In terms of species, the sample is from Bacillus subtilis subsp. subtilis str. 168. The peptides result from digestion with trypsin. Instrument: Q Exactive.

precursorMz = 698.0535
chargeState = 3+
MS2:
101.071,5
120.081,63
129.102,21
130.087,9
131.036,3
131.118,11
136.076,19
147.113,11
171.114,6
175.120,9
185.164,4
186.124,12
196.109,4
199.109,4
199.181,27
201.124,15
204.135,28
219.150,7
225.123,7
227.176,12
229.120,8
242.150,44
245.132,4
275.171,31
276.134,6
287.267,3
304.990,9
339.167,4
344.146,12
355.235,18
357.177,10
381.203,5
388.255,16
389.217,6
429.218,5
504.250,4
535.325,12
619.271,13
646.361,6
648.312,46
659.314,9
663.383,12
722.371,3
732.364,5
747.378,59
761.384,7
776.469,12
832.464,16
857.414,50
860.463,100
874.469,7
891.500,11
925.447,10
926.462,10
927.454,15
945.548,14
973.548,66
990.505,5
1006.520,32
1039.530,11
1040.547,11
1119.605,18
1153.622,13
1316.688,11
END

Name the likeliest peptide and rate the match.
YRNVDVLLIDDIQFLAGK
Estimated probability: 0.99
Other contenders: none

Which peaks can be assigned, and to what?
ion	m/z
y1 +K	147.113
y2 +G	204.135
y3 +A	275.171
y4 +L	388.255
y5 +F	535.325
y6 +Q	663.383
y7 +I	776.469
y8 +D	891.500
y9 +D	1006.520
y10 +I	1119.605
b5	648.312
b6 +V	747.378
b7 +L	860.463
b8 +L	973.548
b11 +IDD	1316.688
y1-18	129.102
y1-17	130.087
y2-18	186.124
y6-17	646.361
y8-17	874.469
a7	832.464
a8	945.548
int LL-28	199.181
int ID-28	201.124
int LL	227.176
int ID	229.120
int IQ	242.150
int QF	276.134
int IDD	344.146
int DIQ	357.177
int IQF	389.217
imm Q	101.071
imm F	120.081
imm Y	136.076